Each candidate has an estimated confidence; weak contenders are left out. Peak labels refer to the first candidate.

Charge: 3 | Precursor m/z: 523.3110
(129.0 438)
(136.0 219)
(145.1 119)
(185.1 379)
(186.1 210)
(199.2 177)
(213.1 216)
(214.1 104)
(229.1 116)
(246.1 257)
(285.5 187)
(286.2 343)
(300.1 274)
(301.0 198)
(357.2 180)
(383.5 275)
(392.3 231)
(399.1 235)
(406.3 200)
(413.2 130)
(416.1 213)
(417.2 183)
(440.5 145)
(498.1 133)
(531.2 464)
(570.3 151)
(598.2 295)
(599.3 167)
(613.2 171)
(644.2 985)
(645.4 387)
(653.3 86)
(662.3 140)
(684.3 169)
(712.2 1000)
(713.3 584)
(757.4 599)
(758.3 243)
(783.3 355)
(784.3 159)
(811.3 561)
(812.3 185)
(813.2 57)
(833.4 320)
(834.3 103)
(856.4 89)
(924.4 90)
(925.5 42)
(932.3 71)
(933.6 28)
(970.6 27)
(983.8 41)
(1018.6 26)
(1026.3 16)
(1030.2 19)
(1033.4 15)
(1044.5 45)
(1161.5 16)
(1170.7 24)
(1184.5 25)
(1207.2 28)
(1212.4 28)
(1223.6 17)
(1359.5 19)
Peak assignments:
mz,ion
246.1,y2 +VK
416.1,y4 +AV
531.2,y5 +D
644.2,y6 +L
757.4,y7 +L
856.4,y8 +V
970.6,y9 +N
598.2,b6
300.1,b6++
712.2,b7 +N
811.3,b8 +V
406.3,b8++
924.4,b9 +L
1223.6,b12 +LDA
662.3,b13++ +V
229.1,y2-NH3
399.1,y4-NH3
570.3,a6
129.0,a2 or y1-H2O
653.3,b13-NH3++ or b13-H2O++
645.4,y6 isotope
713.3,b7 isotope
758.3,y7 isotope
812.3,b8 isotope
925.5,b9 isotope
First choice: VGREGVNVLLDAVVK
Probability: 99%
Formula: C69H122N20O21
Calculated monoisotopic mass: 1566.9093 Da
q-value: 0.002
Protein's organism: Xenopus laevis
Precursor neutral mass: 1566.911 Da

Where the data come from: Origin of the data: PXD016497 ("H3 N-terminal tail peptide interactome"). Biological source: Xenopus laevis. The sample: material: egg extract; extract: biotinylated H3.3 N-terminal tail peptide pull-down, streptavidin beads. Proteolysis was carried out with trypsin. Note that the data were acquired on Orbitrap Fusion with HCD fragmentation. Expect fragment mass errors of up to 0.5 m/z.